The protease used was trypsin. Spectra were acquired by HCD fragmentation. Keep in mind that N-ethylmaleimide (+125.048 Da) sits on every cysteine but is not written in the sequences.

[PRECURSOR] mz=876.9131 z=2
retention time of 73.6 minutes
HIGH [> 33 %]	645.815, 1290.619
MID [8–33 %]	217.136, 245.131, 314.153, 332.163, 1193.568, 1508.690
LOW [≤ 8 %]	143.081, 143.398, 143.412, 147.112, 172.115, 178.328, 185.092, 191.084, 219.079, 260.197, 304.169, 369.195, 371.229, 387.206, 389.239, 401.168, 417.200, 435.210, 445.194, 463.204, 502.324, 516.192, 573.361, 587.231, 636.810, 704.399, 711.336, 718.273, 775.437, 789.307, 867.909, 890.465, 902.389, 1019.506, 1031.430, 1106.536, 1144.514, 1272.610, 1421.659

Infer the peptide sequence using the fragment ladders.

With a charge of 2+, the precursor at m/z 876.9131 amounts to 1751.812 Da as a neutral molecule.

y fragments, read from the C-terminus, starting with one water and one proton (19.018):
y1 147.112: +128.094 = K
y2 260.197: +113.085 = L/I
y3 389.239: +129.042 = E
y4 502.324: +113.085 = L/I
y5 573.361: +71.037 = A
y6 704.399: +131.038 = M
y7 775.437: +71.038 = A
y8 890.465: +115.028 = D
y9 1019.506: +129.041 = E
y10 1106.536: +87.030 = S
y11 1193.568: +87.032 = S
y12 1290.619: +97.051 = P
y13 1421.659: +131.040 = M
y14 1508.690: +87.031 = S
End of the y ladder to MH+: 244.13 = possibly F + P, or L/I + M (order not shown)

Take a proton (1.007) as the start and read the b series from the N-terminus:
b2 245.131: +244.124 = possibly F + P, or L/I + M (order not shown)
b3 332.163: +87.032 = S
b4 463.204: +131.041 = M

What the steps support is (244.124 Da)SMPSSEDAMALELK; they leave the rest open. Each L may be isoleucine.

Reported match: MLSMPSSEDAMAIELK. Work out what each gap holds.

ML weighs 244.125, for the gap of 244.124.
Whole peptide: calculated 1751.814 Da, measured 1751.812.

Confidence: 99%
Peaks accounted for: [(147.112, "y1"), (185.092, "internal-PS"), (191.084, "internal-SM-CO"), (217.136, "a2"), (219.079, "internal-SM"), (245.131, "b2"), (260.197, "y2"), (304.169, "a3"), (314.153, "b3-H2O"), (332.163, "b3"), (371.229, "y3-H2O"), (387.206, "internal-AMAI"), (389.239, "y3"), (401.168, "internal-PSSE"), (435.210, "a4"), (445.194, "b4-H2O"), (463.204, "b4"), (502.324, "y4"), (516.192, "internal-PSSED"), (573.361, "y5"), (587.231, "internal-PSSEDA"), (636.810, "y12-H2O++"), (645.815, "y12++"), (704.399, "y6"), (711.336, "y13++"), (775.437, "y7"), (867.909, "parent-H2O++"), (890.465, "y8"), (1019.506, "y9"), (1106.536, "y10"), (1193.568, "y11"), (1272.610, "y12-H2O"), (1290.619, "y12"), (1421.659, "y13"), (1508.690, "y14")]